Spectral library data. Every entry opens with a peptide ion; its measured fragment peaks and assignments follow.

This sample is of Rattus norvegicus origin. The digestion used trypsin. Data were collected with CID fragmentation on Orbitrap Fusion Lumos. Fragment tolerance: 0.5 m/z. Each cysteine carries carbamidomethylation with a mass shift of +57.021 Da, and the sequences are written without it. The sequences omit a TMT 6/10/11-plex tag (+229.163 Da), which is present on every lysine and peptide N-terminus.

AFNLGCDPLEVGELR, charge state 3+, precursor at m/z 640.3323
288.23	19	y(2)
333.09	8	?
338.22	8	?
340.24	17	?
358.09	6	?
366.55	12	?
375.17	9	?
376.17	12	?
407.68	8	?
417.20	11	y(3)
446.66	15	?
447.61	10	?
448.40	6	?
449.63	6	?
455.11	6	?
456.81	81	y(8)++
458.96	9	?
474.22	76	y(4)
475.23	13	y(4) isotope
484.16	7	?
495.02	7	?
495.85	19	?
500.02	7	?
504.36	31	b(7)++
508.48	6	?
514.31	33	y(9)++
527.42	11	?
535.62	8	?
539.31	7	?
541.23	13	?
542.11	7	?
547.38	8	?
549.57	9	?
552.74	42	b(8)++
553.41	11	?
555.07	8	?
557.83	14	?
559.05	6	?
560.28	6	?
562.21	22	b(3)
563.20	13	?
566.04	9	?
566.99	6	?
569.28	9	?
573.32	53	y(5)
574.45	18	y(5) isotope
575.99	11	?
581.70	7	?
583.57	10	?
585.09	14	?
585.86	10	?
587.04	7	?
590.79	7	?
591.56	7	?
594.29	25	y(10)++
595.34	26	?
596.37	9	?
597.59	13	?
602.62	13	?
604.09	17	?
604.96	14	?
607.49	9	?
608.61	12	?
609.40	38	b(9)++
612.39	14	?
617.09	7	?
618.70	7	?
619.40	8	?
622.38	49	?
623.17	18	?
624.16	8	?
625.07	18	?
626.49	15	?
628.40	18	?
630.26	6	?
631.43	48	?
659.20	6	?
665.20	7	?
673.24	9	?
674.03	100	b(10)++
675.35	30	b(4)
679.43	9	y(12)++
702.32	23	y(6)
723.42	92	b(11)++
724.29	11	?
732.41	24	b(5)
733.46	6	b(5) isotope
752.03	24	b(12)++
815.47	12	y(7)
816.42	16	b(13)++
873.05	14	b(14)++
877.44	17	?
892.42	22	b(6)
903.12	15	?
912.47	62	y(8)
913.48	14	y(8) isotope
1007.51	57	b(7)
1008.47	18	b(7) isotope
1027.56	17	y(9)
1051.58	11	?
Confidence in the match: 99%

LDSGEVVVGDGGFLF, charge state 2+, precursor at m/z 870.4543
279.14	3	y(2)
343.28	1	?
375.08	2	?
406.18	1	?
426.29	1	?
434.25	1	?
458.22	3	b(2)
465.26	1	?
494.18	1	?
505.11	2	?
505.94	1	?
514.73	2	?
529.17	2	?
533.19	1	?
540.16	2	?
547.28	8	?
600.86	1	?
629.45	4	?
646.20	2	?
648.83	2	?
655.26	2	y(6)
657.88	27	?
694.38	2	?
698.41	1	?
712.36	57	y(7)
713.65	2	?
717.36	6	?
721.67	1	?
722.54	5	?
730.60	2	?
731.38	100	b(5)
732.39	1	b(5) isotope
738.74	1	?
745.49	2	?
769.60	1	?
773.69	1	?
778.88	6	?
781.35	1	?
787.92	96	?
788.72	4	?
793.30	2	?
796.40	1	?
798.65	1	?
799.46	1	?
804.27	1	?
809.42	2	?
810.21	1	?
811.42	28	y(8)
812.23	2	y(8) isotope
813.35	1	?
814.24	1	?
817.50	2	?
830.41	18	b(6)
831.10	1	?
834.33	2	?
836.22	1	?
840.46	1	?
843.73	2	?
844.38	3	?
852.35	8	?
853.49	2	?
858.28	1	?
859.04	2	?
861.42	10	precursor-H2O++
910.43	14	y(9)
911.41	3	y(9) isotope
913.40	5	?
928.22	1	?
929.52	41	b(7)
930.47	2	b(7) isotope
962.37	1	?
1009.63	2	y(10)
1010.44	1	y(10) isotope
1027.36	3	?
1028.62	87	b(8)
1029.54	4	b(8) isotope
1084.34	1	?
1085.64	2	b(9)
1139.55	1	?
1200.69	9	b(10)
1257.67	2	b(11)
1314.79	3	b(12)
1397.68	2	?
1443.69	1	?
1461.82	11	b(13)
Confidence in the match: 99%

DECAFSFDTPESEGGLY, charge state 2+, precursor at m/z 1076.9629
409.20	2	y(4)
444.27	2	?
557.23	3	?
625.28	4	y(6)
634.40	3	b(3)
670.25	14	?
702.67	2	?
705.26	4	b(4)
747.05	4	?
771.31	2	?
796.35	3	?
804.46	2	?
823.81	2	?
831.57	2	?
833.20	4	?
837.36	2	?
851.38	57	y(8)
852.39	38	?
854.84	3	?
856.90	2	?
859.12	2	?
864.06	5	?
868.47	3	?
872.73	3	?
873.36	3	?
874.57	4	?
876.81	3	?
886.35	7	?
890.74	2	?
892.23	5	?
895.88	3	?
901.34	2	?
903.45	5	?
905.98	2	?
919.33	2	?
920.79	10	?
929.89	19	?
932.43	2	?
939.34	14	b(6)
942.02	3	?
950.24	3	?
952.50	17	y(9)
972.49	3	?
976.57	2	?
977.33	10	?
986.50	40	?
988.29	7	?
1007.47	5	?
1008.64	3	?
1010.78	5	?
1011.61	4	?
1016.59	3	?
1022.56	3	?
1025.89	7	?
1027.89	2	?
1031.90	3	?
1032.50	6	?
1033.49	3	?
1036.58	8	?
1040.53	5	?
1043.27	3	?
1044.65	3	?
1045.38	6	?
1048.87	4	?
1050.04	9	?
1055.35	2	?
1057.92	3	?
1058.90	11	?
1063.50	5	?
1067.53	4	y(10)
1068.58	3	?
1086.53	12	b(7)
1104.66	12	?
1109.00	3	?
1115.59	4	?
1120.46	9	?
1128.85	2	?
1173.65	2	?
1201.52	21	b(8)
1214.54	7	y(11)
1253.25	2	?
1283.53	5	y(12)-H2O
1284.59	2	?
1292.62	3	?
1301.56	24	y(12)
1302.65	100	b(9)
1304.13	3	?
1306.58	3	?
1326.10	3	?
1329.69	3	?
1338.61	2	?
1370.49	3	?
1383.44	3	?
1412.05	3	?
1412.73	2	?
1430.79	5	?
1444.76	2	?
1528.68	10	b(11)
1684.07	2	?
1744.82	9	b(13)
Confidence in the match: 99%

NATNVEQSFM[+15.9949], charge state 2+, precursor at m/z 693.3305
313.10	17	y(2)
331.18	7	?
376.25	5	?
400.11	18	y(3)
402.15	4	?
421.70	4	?
425.15	6	?
437.61	3	?
459.17	7	?
493.73	7	?
510.14	3	y(4)-H2O
511.22	4	?
512.20	18	?
516.21	6	b(3)
528.27	50	y(4)
534.18	5	?
537.25	11	?
546.11	4	?
547.34	4	?
551.23	50	?
558.38	7	?
560.23	7	?
567.32	8	?
580.01	5	?
583.21	4	?
585.35	4	?
587.54	4	?
588.63	3	?
593.13	6	?
593.90	20	?
600.49	4	?
601.86	72	?
602.79	100	?
603.50	6	?
606.26	5	?
608.14	4	?
610.79	8	?
611.94	4	?
618.48	4	?
622.29	3	?
627.20	4	?
628.01	6	?
629.38	4	?
630.36	7	b(4)
631.29	3	b(4) isotope
632.35	4	?
636.15	3	?
639.40	14	?
640.28	6	?
643.31	4	?
645.32	10	?
647.61	4	?
648.83	6	?
652.51	6	?
657.21	24	y(5)
659.99	4	?
661.18	13	?
663.20	4	?
665.30	10	?
666.44	5	?
671.54	14	?
672.37	17	?
675.36	20	?
676.26	7	?
677.49	10	?
678.65	7	?
679.58	3	?
680.56	5	?
681.58	7	?
683.61	3	?
684.41	82	precursor-H2O++
685.19	6	?
687.01	4	?
724.52	4	?
729.43	39	b(5)
746.49	14	?
756.23	5	y(6)
780.22	5	?
798.97	4	?
803.48	9	?
818.83	5	?
819.95	8	?
822.42	4	?
835.35	72	?
836.23	5	?
858.38	31	b(6)
870.32	3	y(7)
874.45	32	?
928.47	3	?
929.58	3	?
961.48	15	?
986.48	51	b(7)
987.45	3	b(7) isotope
1055.59	10	b(8)-H2O
1073.54	39	b(8)
1133.58	10	?
1220.61	45	b(9)
1221.71	4	b(9) isotope
1227.71	5	?
1228.60	6	?
Confidence in the match: 99%

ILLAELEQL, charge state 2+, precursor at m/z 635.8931
240.16	7	?
242.15	6	y(2)-H2O
243.16	6	y(2)-NH3
258.15	7	?
260.17	10	y(2)
343.18	3	b(1)
354.16	3	?
371.13	7	y(3)-H2O
372.18	7	y(3)-NH3
376.25	3	?
385.24	1	?
389.25	4	y(3)
437.92	1	?
441.81	30	?
443.22	2	?
456.29	4	b(2)
461.83	1	?
473.32	2	?
482.46	1	?
484.25	2	?
485.33	3	?
487.48	2	?
488.77	1	?
492.19	2	?
500.11	3	?
502.24	5	y(4)
505.67	2	?
506.33	100	?
507.39	1	?
513.02	1	?
514.83	4	?
523.24	1	?
524.83	2	?
537.15	2	?
539.05	1	?
544.96	2	?
548.14	2	?
549.38	1	?
550.77	1	?
553.64	2	?
554.41	2	?
555.13	1	?
561.41	2	?
563.62	1	?
569.44	11	b(3)
570.34	23	?
571.26	5	?
573.95	2	?
579.30	7	?
580.94	2	?
583.61	1	?
584.50	1	?
586.26	3	?
589.28	2	?
590.22	3	?
591.22	3	?
592.28	3	?
593.44	2	?
595.56	3	?
596.41	2	?
598.05	1	?
600.20	5	?
603.93	2	?
608.02	2	?
608.97	1	?
609.95	2	?
611.94	1	?
612.85	4	?
614.22	15	y(5)-NH3
615.03	3	y(5)-NH3 isotope
616.27	2	?
618.08	13	?
618.98	4	?
620.77	2	?
621.89	3	?
623.64	3	?
624.96	1	?
626.14	1	?
626.93	49	precursor-H2O++
628.22	2	?
640.37	7	b(4)
702.25	3	y(6)
732.53	1	?
736.99	1	?
756.72	2	?
766.43	1	?
768.74	1	?
769.42	37	b(5)
770.39	2	b(5) isotope
788.91	3	?
789.82	2	?
815.53	2	?
862.26	1	?
882.56	50	b(6)
883.61	4	b(6) isotope
928.42	3	y(8)
1010.85	2	?
1011.61	47	b(7)
1012.49	3	b(7) isotope
1139.69	3	b(8)
Confidence in the match: 99%